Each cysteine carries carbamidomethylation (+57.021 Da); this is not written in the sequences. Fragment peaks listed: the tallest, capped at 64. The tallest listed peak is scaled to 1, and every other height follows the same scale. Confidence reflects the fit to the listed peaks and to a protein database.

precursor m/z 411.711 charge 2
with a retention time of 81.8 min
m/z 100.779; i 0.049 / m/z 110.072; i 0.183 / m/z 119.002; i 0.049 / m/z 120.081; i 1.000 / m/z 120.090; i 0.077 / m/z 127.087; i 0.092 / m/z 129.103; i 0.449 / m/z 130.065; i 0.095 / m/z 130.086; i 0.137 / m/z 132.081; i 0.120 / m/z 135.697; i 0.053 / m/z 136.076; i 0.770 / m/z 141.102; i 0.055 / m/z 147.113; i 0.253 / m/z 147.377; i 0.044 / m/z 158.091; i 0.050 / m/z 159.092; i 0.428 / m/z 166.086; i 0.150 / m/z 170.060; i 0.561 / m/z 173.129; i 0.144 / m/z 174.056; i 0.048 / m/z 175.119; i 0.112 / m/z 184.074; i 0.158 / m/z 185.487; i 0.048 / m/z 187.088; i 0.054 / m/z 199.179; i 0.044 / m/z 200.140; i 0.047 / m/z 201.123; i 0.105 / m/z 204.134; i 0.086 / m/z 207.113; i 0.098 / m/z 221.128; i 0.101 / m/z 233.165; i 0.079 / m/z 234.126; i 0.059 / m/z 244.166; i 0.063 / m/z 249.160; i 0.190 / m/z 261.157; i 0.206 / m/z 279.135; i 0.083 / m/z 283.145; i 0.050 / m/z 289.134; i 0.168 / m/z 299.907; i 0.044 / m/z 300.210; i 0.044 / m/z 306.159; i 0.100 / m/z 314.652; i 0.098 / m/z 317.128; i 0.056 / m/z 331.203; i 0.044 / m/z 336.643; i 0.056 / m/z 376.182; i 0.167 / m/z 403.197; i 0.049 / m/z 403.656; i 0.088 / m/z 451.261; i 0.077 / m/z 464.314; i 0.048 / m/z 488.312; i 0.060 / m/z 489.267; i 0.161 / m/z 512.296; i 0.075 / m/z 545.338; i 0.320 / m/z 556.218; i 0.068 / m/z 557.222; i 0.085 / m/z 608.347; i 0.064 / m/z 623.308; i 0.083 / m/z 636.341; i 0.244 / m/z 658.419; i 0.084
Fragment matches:
* 147.113 = y1 +K
* 204.134 = y2 +G
* 261.157 = y3 +G
* 376.182 = y4 +D
* 489.267 = y5 +L
* 636.341 = y6 +F
* 129.103 = y1-H2O
* 130.086 = y1-NH3
* 306.159 = a2
* 403.197 = precursor-NH3 2+
* 120.081 = F immonium
* 159.092 = W immonium
Putative peptide: WFLDGGK
Confidence in the match: near certain, 99%
Competing matches: none close
Bonds covered: 6 of 6; Measured neutral mass: 821.407 Da; Stretches of unproven order: none

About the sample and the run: Digest: trypsin. Which fragmentation method? HCD.